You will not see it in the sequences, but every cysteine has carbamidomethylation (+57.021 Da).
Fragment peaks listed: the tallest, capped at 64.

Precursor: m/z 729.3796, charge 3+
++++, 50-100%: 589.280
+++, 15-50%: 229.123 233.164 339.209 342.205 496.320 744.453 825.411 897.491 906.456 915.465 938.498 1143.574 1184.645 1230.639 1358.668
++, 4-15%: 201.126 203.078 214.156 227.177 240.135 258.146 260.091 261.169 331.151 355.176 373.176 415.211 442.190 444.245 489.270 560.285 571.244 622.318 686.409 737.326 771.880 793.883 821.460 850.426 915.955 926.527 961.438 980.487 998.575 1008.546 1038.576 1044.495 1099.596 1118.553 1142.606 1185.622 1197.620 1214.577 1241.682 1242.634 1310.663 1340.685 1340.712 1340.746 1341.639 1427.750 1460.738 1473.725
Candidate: GISVSSLSDGVFVLHVPTEDK (90%)
Chemical formula: C97H156N24O33
Calculated mass: 2185.1267 Da
Precursor error: -4.4 ppm
Intensity explained: 38%
Backbone bonds with an ion: 9 of 20
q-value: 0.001
Measured neutral mass: 2185.117 Da
Annotation:
240.14	b3-H2O
258.15	b3
339.21	b4-H2O
373.18	y3-H2O
444.25	b5
589.28	y5
771.88	y14²⁺
825.41	y7
906.46	y17-H2O²⁺
915.47	y17²⁺
938.50	y8
1184.65	y10
1230.64	b13-H2O
1340.71	y12

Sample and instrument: The sample comes from Oncorhynchus mykiss. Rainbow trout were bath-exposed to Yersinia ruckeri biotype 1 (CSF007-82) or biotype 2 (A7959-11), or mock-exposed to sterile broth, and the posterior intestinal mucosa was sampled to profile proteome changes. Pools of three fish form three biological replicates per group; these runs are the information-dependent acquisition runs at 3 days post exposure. The digesting enzyme was trypsin. What were the spectra measured on? TripleTOF 5600.